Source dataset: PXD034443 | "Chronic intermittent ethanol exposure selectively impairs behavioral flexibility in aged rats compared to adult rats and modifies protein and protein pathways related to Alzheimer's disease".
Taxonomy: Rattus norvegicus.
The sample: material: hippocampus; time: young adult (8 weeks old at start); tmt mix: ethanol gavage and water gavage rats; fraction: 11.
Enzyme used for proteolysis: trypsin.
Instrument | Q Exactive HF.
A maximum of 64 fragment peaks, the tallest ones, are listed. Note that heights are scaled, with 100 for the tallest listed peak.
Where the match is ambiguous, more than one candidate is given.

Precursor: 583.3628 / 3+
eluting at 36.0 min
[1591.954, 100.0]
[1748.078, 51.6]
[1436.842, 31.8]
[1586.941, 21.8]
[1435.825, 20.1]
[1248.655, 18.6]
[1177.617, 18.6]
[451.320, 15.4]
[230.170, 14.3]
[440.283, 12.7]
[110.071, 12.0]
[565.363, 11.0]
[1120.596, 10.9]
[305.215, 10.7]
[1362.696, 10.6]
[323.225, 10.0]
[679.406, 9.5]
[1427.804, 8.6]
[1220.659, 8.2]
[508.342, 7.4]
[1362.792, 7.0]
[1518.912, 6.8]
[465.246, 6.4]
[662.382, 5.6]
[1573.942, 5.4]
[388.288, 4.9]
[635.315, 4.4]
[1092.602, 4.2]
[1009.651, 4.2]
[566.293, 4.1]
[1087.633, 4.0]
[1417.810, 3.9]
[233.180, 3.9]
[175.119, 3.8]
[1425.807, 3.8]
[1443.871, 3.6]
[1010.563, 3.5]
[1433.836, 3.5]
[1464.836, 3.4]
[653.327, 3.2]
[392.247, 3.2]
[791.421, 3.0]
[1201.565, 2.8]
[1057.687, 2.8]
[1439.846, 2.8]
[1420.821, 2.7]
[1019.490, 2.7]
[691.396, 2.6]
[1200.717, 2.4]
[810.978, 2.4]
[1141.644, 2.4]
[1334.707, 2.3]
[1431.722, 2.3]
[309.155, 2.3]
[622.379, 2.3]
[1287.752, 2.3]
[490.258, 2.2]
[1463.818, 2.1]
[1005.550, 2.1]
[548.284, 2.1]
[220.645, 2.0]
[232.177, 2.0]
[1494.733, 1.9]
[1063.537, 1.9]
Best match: [TMTpro]-SIGESSK[TMTpro]K[TMTpro]
Estimated probability: 0.90
Alternatives: nothing close
Mass error: +0.2 ppm | Intensity explained: 16% | Bonds covered: 4 of 7 | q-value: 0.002
Fragment matches: 305.215 cleaved tag; 392.247 b(1); 451.320 y(1); 622.379 y(6) 2+; 691.396 b(4); 1057.687 y(4); 1748.078 precursor